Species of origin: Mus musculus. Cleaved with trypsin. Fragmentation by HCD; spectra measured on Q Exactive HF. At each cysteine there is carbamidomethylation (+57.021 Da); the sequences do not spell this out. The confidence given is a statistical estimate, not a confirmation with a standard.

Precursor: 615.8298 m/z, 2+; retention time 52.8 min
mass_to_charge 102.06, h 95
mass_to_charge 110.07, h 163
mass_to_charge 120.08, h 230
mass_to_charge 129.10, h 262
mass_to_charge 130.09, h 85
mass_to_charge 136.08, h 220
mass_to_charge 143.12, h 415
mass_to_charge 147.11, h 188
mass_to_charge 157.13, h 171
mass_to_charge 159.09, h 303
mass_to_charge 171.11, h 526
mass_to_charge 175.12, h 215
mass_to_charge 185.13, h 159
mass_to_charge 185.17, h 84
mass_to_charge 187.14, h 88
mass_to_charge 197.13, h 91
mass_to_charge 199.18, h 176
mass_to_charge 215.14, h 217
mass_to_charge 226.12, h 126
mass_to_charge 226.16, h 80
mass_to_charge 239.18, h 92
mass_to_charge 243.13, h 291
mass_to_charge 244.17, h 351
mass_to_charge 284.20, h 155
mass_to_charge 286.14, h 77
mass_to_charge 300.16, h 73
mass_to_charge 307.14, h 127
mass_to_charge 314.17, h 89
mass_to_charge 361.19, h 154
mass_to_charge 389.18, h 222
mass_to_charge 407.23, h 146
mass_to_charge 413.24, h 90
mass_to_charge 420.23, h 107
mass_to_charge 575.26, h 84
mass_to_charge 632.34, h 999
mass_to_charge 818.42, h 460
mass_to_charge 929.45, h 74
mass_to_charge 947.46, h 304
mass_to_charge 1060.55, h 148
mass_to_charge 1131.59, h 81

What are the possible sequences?
VAIEWPGAYPK 99%

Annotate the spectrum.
[(102.06, "imm E"), (129.10, "y(1)-H2O"), (130.09, "y(1)-NH3"), (136.08, "imm Y"), (143.12, "a(2)"), (147.11, "y(1)"), (157.13, "internal-AI-CO"), (159.09, "imm W"), (171.11, "b(2)"), (185.13, "internal-AI"), (215.14, "internal-IE-CO"), (226.12, "internal-PGA"), (226.16, "y(2)-H2O"), (243.13, "internal-IE"), (244.17, "y(2)"), (284.20, "b(3)"), (314.17, "internal-AIE"), (389.18, "internal-PGAY"), (407.23, "y(3)"), (413.24, "b(4)"), (632.34, "y(6)"), (818.42, "y(7)"), (929.45, "y(8)-H2O"), (947.46, "y(8)"), (1060.55, "y(9)"), (1131.59, "y(10)")]

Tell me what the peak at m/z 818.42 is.
The identity of the m/z 818.42 peak is y(7): the last 7 residues (WPGAYPK), charge 1+.

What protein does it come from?
Engulfment and cell motility protein 1 (Elmo1, Q8BPU7), residues 10 to 20.